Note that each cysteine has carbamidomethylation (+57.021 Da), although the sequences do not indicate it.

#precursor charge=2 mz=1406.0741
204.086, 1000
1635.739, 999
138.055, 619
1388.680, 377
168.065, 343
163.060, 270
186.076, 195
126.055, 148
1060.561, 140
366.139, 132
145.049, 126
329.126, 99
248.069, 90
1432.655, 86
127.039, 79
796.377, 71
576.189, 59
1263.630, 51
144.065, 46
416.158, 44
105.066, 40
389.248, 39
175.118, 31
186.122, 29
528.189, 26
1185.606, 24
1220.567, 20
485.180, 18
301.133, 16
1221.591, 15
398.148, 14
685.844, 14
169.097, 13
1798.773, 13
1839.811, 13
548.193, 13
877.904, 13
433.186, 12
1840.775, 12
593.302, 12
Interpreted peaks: [(138.055, "ox HexNAc fragment"), (144.065, "ox HexNAc fragment"), (168.065, "ox HexNAc-2H2O"), (169.097, "int(PA)"), (175.118, "y1"), (186.076, "ox HexNAc-H2O"), (204.086, "ox HexNAc"), (248.069, "b2"), (329.126, "int(CPA)"), (366.139, "ox HexHexNAc"), (389.248, "y3"), (398.148, "b4-18"), (416.158, "b4"), (528.189, "ox Hex2HexNAc"), (548.193, "a5"), (576.189, "b5"), (593.302, "y11^2"), (1185.606, "y11"), (1432.655, "Y0"), (1635.739, "Y1")]
Ranking:
#1 SCPACPGSN[+1378.4757]ITIR: strong
Calculated monoisotopic mass: 2810.1356 Da; Precursor error: -0.7 ppm; Bonds covered: 5 of 12; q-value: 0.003; Protein match: Myeloperoxidase (MPO, P05164); Position in protein: 315-327; Protein's organism: Homo sapiens

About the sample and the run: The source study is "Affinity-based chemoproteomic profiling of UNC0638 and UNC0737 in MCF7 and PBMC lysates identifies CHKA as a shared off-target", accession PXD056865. Sample from Homo sapiens. Recorded for this sample: strain: peripheral blood mononuclear cells; material: whole cell lysate; extract: affinity pull-down on immobilised UNC0965 (biotinylated UNC0638). The protease here was trypsin. Spectra from Q Exactive. These are deconvoluted peaks, so an ion of higher charge, the precursor included, can appear at its 1+ m/z.